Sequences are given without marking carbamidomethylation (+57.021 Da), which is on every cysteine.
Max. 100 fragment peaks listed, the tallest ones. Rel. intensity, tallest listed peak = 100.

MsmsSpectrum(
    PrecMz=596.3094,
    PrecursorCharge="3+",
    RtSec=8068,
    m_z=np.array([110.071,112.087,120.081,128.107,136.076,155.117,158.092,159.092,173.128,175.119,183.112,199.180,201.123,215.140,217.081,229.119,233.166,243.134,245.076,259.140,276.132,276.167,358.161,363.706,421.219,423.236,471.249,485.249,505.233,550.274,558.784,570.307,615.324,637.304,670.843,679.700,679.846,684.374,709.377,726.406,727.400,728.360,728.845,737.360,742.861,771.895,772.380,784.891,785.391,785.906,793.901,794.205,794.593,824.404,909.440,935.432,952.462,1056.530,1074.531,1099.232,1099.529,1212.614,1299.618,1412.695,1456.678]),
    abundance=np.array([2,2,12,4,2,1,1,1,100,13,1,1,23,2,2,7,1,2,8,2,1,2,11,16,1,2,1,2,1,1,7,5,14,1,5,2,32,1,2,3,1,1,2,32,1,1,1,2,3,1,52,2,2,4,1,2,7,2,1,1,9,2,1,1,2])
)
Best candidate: SIIDELFQDRFFTR [0.99]
Chemical formula: C82H123N21O24 | Calculated mass: 1785.9050 Da | Error: +0.8 ppm | Bonds covered: 12 of 13 | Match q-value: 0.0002 | Organism: Homo sapiens | Precursor neutral mass: 1785.906 Da | Peptide ends: one end was not made by the enzyme
Peak identities: 112.087 imm(R-NH3); 120.081 imm(F); 158.092 y1-NH3; 173.128 a2; 175.119 y1; 183.112 b2-H2O; 201.123 b2; 215.140 EL-CO internal; 217.081 DE-CO internal; 229.119 ID internal; 243.134 EL internal; 245.076 DE internal; 259.140 y2-NH3; 276.132 FQ internal; 276.167 y2; 358.161 IDE internal; 363.706 y5++; 421.219 y6++; 423.236 y3; 485.249 y7++; 505.233 DELF internal; 550.274 y8-NH3++; 558.784 y8++; 570.307 y4; 615.324 y9++; 670.843 y10-H2O++; 679.846 y10++; 709.377 y5-NH3; 726.406 y5; 728.360 y11-H2O++; 728.845 y11-NH3++; 737.360 y11++; 784.891 y12-H2O++; 785.391 y12-NH3++; 793.901 y12++; 824.404 y6-NH3; 952.462 y7-NH3; 1099.529 y8-NH3; 1212.614 y9-NH3; 1456.678 y11-NH3

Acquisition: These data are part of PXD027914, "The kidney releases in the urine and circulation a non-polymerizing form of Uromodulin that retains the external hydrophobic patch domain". The biological source of the sample is Homo sapiens. The sample: material: urine; method: Orbitrap Exploris 480, FAIMS 3 compensation voltages, 180 min gradient. The protease here was trypsin. The peptide ions were fragmented by HCD.